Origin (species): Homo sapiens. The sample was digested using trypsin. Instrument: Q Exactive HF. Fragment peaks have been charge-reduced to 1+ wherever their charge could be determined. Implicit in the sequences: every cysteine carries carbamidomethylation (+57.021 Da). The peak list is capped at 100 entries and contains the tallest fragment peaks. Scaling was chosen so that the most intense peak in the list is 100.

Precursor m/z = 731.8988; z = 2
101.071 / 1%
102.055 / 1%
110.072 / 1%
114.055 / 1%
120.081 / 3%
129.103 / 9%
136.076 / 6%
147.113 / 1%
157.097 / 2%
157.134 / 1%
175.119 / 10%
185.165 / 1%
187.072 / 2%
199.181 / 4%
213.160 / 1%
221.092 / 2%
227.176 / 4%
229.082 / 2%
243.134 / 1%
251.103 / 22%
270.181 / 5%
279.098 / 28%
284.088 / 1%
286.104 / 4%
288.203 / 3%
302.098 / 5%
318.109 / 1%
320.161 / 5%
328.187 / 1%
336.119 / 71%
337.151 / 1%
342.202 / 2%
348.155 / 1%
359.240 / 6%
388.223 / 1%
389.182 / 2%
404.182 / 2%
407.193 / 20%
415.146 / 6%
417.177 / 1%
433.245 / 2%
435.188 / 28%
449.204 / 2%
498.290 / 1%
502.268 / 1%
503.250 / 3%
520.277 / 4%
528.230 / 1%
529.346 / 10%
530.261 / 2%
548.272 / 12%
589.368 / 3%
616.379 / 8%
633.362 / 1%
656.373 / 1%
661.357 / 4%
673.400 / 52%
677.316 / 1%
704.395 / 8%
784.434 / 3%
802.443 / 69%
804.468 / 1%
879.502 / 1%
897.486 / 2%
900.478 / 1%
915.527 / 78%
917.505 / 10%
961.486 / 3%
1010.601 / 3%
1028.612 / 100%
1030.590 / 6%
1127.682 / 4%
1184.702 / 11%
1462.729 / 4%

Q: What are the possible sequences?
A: DYGVLLEGSGLALR
How sure: very strong, 99%

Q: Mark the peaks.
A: y1 +R 175.119, y2 +L 288.203, y3 +A 359.240, y5 +GL 529.346, y6 +S 616.379, y7 +G 673.400, y8 +E 802.443, y9 +L 915.527, y10 +L 1028.612, y11 +V 1127.682, y12 +G 1184.702, b2 +DY 279.098, b3 +G 336.119, b4 +V 435.188, b5 +L 548.272, b6 +L 661.357, y7-NH3 656.373, y8-H2O 784.434, y10-H2O 1010.601, b3-H2O 318.109, b4-H2O 417.177, b5-H2O 530.261, a2 251.103, a4 407.193, a5 520.277, a6 633.362, int GV-CO 129.103, int GV 157.097, int VL-CO 185.165, int EG 187.072, int LL-CO 199.181, int VL 213.160, int YG 221.092, int LL 227.176, int LE 243.134, int GVL 270.181, int YGV 320.161, int YGVL 433.245, immonium E 102.055, immonium Y 136.076

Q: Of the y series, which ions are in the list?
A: y1, y2, y3, y5, y6, y7, y8, y9, y10, y11 and y12.